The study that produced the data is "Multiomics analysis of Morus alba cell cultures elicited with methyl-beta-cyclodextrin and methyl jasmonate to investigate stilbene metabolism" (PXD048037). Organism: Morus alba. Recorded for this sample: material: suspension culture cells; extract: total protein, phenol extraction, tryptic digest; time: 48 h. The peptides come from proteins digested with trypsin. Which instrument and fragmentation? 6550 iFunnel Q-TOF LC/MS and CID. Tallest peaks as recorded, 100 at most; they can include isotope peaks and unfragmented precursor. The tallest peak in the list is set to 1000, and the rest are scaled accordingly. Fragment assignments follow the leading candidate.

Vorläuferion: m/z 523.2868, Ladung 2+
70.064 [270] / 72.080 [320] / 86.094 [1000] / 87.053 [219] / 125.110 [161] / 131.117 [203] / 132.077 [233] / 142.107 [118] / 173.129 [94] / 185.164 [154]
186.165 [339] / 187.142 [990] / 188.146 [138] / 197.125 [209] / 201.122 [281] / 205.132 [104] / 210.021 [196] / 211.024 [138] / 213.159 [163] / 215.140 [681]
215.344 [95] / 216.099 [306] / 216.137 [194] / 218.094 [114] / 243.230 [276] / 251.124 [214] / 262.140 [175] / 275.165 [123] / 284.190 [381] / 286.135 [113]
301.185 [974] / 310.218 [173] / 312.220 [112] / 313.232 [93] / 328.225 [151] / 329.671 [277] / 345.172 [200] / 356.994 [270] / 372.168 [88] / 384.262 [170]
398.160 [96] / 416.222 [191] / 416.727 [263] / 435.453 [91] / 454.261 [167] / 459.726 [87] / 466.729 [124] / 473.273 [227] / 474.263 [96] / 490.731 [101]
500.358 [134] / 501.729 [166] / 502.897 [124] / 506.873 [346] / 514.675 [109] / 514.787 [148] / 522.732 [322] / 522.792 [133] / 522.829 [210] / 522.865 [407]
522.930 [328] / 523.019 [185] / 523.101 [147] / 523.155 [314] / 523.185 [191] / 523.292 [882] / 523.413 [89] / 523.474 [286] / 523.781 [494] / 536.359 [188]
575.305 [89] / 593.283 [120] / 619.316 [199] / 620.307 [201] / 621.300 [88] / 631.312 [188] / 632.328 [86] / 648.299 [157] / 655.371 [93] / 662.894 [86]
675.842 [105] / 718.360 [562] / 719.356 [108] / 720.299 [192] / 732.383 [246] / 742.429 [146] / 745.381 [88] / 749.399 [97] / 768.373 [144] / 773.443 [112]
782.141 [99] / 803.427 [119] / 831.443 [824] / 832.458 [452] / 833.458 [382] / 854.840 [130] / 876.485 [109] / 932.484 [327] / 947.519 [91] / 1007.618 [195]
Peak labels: imm(P) 70.064, imm(L/I) 86.094, a2 187.142, a2 13C 188.146, b2-H2O 197.125, b2 215.140, y3 301.185, b3-H2O 310.218, b3 328.225, y8++ 416.222, b5-H2O 454.261, y6 631.312, y7 718.360, b7 745.381, y8 831.443, y9 932.484
Best candidate: ITISGC[+57.0215]IPGK
Confidence: 0.95
Next best: n/a
Elemental formula: C45H80N12O14S | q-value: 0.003 | Protein match: Uncharacterized protein (L484_000569, W9SEW8) | Residues: 57-66 | Residues the ladder does not order: G5-I7, P8-K10